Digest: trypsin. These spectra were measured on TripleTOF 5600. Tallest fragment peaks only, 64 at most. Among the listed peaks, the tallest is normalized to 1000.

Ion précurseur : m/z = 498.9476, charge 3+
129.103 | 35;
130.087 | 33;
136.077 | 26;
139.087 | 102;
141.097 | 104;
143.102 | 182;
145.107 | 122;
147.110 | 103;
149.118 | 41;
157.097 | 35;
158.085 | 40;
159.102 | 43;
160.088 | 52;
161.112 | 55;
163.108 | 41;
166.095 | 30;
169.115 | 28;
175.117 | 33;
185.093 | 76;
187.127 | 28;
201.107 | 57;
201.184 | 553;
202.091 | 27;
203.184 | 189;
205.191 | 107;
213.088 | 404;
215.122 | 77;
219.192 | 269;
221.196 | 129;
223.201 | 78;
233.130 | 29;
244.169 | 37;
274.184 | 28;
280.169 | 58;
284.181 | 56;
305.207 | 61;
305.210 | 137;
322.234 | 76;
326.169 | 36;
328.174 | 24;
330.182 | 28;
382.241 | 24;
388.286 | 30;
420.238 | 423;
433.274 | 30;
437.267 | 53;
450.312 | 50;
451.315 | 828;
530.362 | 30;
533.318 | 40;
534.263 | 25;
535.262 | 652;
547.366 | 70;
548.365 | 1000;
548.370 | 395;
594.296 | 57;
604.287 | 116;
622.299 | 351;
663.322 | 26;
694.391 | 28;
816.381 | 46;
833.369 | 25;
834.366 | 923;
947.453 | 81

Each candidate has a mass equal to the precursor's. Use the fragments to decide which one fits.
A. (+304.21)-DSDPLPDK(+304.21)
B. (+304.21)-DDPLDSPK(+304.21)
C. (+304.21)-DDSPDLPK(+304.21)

Best fit: C
A count of matched b and y ions gives 4 for A, 5 for B and 8 for C.

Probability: 99%
Ions assigned: b5+ (834.366), y1+ (451.315), b2+ (535.262), b1+ (420.238), y2+ (548.370), b3+ (622.299), whole tag (305.210), b3-H2O+ (604.287), b6+ (947.453), SP internal (185.093), a3+ (594.296), y5++ (437.267), PDL internal (326.169), SP-CO internal (157.097)